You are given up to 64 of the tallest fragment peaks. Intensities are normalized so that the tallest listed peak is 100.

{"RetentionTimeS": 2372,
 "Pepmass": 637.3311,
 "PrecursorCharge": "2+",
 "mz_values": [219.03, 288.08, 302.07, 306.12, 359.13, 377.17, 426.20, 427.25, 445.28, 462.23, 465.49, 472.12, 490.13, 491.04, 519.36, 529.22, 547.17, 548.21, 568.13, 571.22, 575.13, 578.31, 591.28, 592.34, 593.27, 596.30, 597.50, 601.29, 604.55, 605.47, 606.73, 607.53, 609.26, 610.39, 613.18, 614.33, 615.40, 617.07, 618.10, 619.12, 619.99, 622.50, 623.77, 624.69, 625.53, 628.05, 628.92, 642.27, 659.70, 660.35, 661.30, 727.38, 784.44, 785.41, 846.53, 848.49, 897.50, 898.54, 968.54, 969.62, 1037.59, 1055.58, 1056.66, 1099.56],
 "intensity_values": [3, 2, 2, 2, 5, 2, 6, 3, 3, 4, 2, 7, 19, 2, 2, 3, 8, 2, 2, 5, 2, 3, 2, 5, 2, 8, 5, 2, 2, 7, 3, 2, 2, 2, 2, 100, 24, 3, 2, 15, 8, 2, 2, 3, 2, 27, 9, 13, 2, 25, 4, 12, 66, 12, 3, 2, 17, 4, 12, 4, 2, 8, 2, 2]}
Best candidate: M(ox)ASALGLPENVR
Confidence: 0.99
Modifications: oxidation on M1
Chemical formula: C53H92N16O18S
Calculated mass: 1272.6496 Da
Intensity explained: 47%
Bonds covered: 6 of 11
Precursor neutral mass: 1272.648 Da
Order taken from the database: M1-A2, G6-L7, P8-V11
Explained peaks: b3 306.12; b4-H2O 359.13; y5-H2O 596.30; y5 614.33; b7 660.35; y7 784.44; y8 897.50; y9 968.54; y10-H2O 1037.59; y10 1055.58; b11 1099.56

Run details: The specimen is from Haloferax volcanii. Experimental condition: strain: H66; genotype: wild type; material: cells; extract: cytosolic fraction; medium: Hv-Ca medium with uracil; time: exponential phase (OD650 0.6-0.74). Protease for the digest: trypsin. These are CID spectra acquired on LTQ Orbitrap Velos.